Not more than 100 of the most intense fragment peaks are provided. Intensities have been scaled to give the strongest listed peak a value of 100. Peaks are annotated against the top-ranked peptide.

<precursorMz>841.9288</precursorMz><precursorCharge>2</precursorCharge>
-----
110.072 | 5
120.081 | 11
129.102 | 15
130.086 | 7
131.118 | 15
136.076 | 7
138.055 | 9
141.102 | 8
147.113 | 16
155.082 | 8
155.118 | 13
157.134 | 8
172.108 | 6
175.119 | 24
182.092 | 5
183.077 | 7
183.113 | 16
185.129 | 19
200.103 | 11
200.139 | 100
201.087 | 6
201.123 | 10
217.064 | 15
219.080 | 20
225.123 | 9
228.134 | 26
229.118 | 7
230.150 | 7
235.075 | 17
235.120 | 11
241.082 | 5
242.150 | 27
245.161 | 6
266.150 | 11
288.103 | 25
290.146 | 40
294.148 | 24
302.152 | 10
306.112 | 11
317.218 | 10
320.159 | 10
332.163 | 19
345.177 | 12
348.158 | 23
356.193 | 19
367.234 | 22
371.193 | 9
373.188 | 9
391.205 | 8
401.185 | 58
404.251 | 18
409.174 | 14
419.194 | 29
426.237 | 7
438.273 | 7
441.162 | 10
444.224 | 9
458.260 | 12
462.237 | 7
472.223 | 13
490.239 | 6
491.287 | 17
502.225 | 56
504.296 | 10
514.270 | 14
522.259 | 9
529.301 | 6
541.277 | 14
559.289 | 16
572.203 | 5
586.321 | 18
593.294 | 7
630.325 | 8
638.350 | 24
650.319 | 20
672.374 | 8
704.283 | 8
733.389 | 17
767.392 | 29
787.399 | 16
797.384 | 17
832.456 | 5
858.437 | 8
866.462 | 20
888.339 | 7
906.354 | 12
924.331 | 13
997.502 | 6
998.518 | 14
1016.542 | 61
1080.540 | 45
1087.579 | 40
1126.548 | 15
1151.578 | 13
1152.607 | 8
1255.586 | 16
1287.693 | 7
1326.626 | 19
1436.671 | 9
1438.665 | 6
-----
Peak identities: y1+ at 147.113, y2+ at 294.148, y3+ at 409.174, y4+ at 522.259, y5+ at 593.294, y6+ at 650.319, y7+ at 797.384, y10+ at 1080.540, y11+ at 1151.578, b2+ at 185.129, b3+ at 332.163, b4+ at 419.194, b8+ at 787.399, y1-H2O+ at 129.102, y1-NH3+ at 130.086, y2-CH4SO+ at 230.150, y3-CH4SO+ at 345.177, y4-CH4SO+ at 458.260, y5-CH4SO+ at 529.301, y6-CH4SO+ at 586.321, y7-CH4SO+ at 733.389, y8-CH4SO+ at 832.456, y10-CH4SO+ at 1016.542, y11-CH4SO+ at 1087.579, y13-CH4SO+ at 1287.693, b4-H2O+ at 401.185, b5-H2O+ at 514.270, a2+ at 157.134, internal GAI at 242.150, internal AM[Oxidation]S-H2O at 288.103, internal AM[Oxidation]S at 306.112, internal M[Oxidation]SI at 348.158, internal PSVFGA at 559.289, immonium F at 120.081
Best match: IAM[Oxidation]SIAPSVFGAIDM[Oxidation]K
Assignment confidence: 99%
PTMs: oxidation on M3 and oxidation on M15; Elemental formula: C74H123N17O23S2; Theoretical neutral mass: 1681.8419 Da; Bonds covered: 13 of 15

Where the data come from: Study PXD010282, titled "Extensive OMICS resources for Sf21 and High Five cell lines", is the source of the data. The study covers Spodoptera frugiperda and Trichoplusia ni. The sample: strain: Sf21; material: cells; extract: tryptic peptides, high pH reversed-phase prefractionated; method: MaxQuant Andromeda peak list, HCD FTMS. Proteins were digested with trypsin. Fragment peaks have been charge-reduced to 1+ wherever their charge could be determined.